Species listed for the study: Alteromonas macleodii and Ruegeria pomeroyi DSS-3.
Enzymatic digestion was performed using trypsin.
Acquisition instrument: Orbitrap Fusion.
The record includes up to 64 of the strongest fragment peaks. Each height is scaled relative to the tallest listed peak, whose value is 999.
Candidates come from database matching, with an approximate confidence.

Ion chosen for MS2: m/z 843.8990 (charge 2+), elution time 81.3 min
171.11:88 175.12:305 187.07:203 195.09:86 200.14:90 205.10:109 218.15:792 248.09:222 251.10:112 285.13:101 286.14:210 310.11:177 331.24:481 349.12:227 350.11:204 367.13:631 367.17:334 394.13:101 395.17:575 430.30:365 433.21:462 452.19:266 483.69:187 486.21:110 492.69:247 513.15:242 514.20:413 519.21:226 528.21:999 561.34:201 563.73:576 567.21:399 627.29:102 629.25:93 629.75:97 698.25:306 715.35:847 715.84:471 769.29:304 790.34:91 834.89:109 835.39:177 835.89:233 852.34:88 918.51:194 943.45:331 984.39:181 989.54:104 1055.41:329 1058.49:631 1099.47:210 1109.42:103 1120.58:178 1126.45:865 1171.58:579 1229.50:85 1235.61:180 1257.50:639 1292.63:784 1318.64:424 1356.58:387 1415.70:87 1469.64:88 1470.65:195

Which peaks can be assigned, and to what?
187.07 b2 | 195.09 internal HG | 200.14 y2-H2O | 218.15 y2 | 310.11 internal HGD | 331.24 y3 | 395.17 b4 | 430.30 y4 | 452.19 b5 | 483.69 b10-H2O++ | 492.69 b10++ | 519.21 b11-H2O++ | 528.21 b11++ | 561.34 y5 | 563.73 b12++ | 567.21 b6 | 629.25 b13++ | 629.75 b13++ iso1 | 698.25 b7 | 715.35 y14++ | 769.29 b8 | 834.89 parent-H2O++ | 835.39 parent-NH3++ | 835.89 parent-NH3++ iso1 | 918.51 y9 | 984.39 b10 | 989.54 y10 | 1055.41 b11 | 1109.42 b12-NH3 | 1120.58 y11 | 1126.45 b12 | 1229.50 a13 | 1235.61 y12 | 1257.50 b13 | 1292.63 y13 | 1469.64 b15

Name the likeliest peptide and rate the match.
DAAHGDMATNAAMVLAK
Match confidence: 99%
Could also be: none found